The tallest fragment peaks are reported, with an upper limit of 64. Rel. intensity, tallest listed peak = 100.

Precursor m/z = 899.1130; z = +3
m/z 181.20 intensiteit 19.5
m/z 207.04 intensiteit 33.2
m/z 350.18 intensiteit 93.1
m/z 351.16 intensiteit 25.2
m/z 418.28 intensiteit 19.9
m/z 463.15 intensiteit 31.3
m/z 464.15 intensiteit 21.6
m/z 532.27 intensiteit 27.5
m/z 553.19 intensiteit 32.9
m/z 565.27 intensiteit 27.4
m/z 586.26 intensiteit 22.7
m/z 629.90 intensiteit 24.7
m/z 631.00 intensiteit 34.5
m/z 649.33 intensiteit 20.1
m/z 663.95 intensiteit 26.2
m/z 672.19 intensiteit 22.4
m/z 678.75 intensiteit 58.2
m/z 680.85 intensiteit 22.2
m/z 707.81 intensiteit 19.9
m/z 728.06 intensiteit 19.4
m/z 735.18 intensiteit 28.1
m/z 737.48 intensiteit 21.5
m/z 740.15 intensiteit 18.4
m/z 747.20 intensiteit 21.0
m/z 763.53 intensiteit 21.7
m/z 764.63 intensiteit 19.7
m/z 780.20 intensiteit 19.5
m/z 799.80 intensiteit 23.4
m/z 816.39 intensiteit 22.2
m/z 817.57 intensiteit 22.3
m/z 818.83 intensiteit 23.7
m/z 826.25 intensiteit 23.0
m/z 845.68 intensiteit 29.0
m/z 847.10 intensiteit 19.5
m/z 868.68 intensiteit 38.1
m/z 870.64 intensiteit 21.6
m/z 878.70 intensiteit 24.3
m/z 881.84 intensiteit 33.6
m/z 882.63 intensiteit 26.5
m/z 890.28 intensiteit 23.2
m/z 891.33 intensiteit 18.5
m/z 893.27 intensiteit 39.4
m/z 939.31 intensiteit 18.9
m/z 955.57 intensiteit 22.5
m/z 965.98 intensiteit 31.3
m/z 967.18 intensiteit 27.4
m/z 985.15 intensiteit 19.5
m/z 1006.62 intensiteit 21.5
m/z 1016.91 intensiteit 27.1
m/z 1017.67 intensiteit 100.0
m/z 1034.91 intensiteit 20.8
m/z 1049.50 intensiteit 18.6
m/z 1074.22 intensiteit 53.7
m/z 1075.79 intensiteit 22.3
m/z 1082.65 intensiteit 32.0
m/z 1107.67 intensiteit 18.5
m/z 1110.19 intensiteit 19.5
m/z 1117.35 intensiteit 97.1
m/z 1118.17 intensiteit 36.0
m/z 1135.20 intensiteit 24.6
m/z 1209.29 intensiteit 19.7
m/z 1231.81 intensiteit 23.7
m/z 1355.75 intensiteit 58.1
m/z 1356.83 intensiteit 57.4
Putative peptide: AYDISLTDANYIPHFDTVIEAQAK
Est. probability: 90%
Molecular formula: C122H183N29O40; Theoretical neutral mass: 2694.3177 Da; Matched intensity: 34%; Backbone bonds with an ion: 8 of 23; Source protein: Extracellular solute-binding protein family 1 (Ccel_0145, B8I4H9); Position in protein: 453-476; Species: Ruminiclostridium cellulolyticum
Fragment annotation:
m/z 629.90: y11++
m/z 1355.75: y12
m/z 735.18: y13++
m/z 816.39: y14++
m/z 1016.91: y18++
m/z 1117.35: y20++
m/z 350.18: b3
m/z 463.15: b4
m/z 1075.79: b19++
m/z 532.27: b5-H2O
m/z 207.04: a2
m/z 678.75: y12++ or y18+++
m/z 893.27: precursor-H2O+++
m/z 351.16: b3 iso1
m/z 1356.83: y12 iso1

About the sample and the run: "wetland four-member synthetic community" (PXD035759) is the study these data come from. Sample conditions: organism: Ruminiclostridium cellulolyticum + Desulfovibrio vulgaris + Methanospirillum hungatei + Methanosaeta concilii; strain: H10 + Hildenborough + JF-1 + GP6; material: cells (quad-culture cell pellet); medium: modified VM medium with 10 g/L cellulose. The enzyme used for digestion was trypsin. Run on LTQ Orbitrap Elite, fragmented with HCD. Expect fragment mass errors of up to 0.5 m/z.